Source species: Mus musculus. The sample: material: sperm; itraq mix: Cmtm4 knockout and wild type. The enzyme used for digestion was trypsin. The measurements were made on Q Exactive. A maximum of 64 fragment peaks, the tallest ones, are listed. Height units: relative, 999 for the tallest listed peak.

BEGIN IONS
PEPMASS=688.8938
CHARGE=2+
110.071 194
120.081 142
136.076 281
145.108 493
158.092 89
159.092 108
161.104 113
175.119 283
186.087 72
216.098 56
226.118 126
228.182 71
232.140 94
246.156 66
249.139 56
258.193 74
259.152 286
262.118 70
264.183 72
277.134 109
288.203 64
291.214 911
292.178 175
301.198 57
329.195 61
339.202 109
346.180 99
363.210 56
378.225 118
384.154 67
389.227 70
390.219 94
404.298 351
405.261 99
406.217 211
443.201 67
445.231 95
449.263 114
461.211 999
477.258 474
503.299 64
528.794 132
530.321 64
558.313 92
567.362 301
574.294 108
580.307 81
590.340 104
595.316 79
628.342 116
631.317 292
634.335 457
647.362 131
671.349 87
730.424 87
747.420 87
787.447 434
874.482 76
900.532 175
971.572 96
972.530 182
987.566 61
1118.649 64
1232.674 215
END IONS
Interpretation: (+144.10)-NFAIGYYLK(+144.10) (almost certain, 99%)
PTMs: an iTRAQ 4-plex tag on the N-terminus and an iTRAQ 4-plex tag on K9
Molecular formula: C62[13C]6H101N13[15N]2O15
Explained intensity: 45%
Protein: Glutaminase kidney isoform, mitochondrial (Gls, D3Z7P3)
Organism: Mus musculus
Residues the ladder does not order: none
Fragment matches: immonium F (120.081); immonium Y (136.076); tag ion (145.108); b1 (259.152); y1 (291.214); a2 (378.225); GYY internal (384.154); y2 (404.298); b2 (406.217); a3 (449.263); b3 (477.258); y3 (567.362); b4 (590.340); b5 (647.362); y4 (730.424); y5 (787.447); y6 (900.532); y7 (971.572)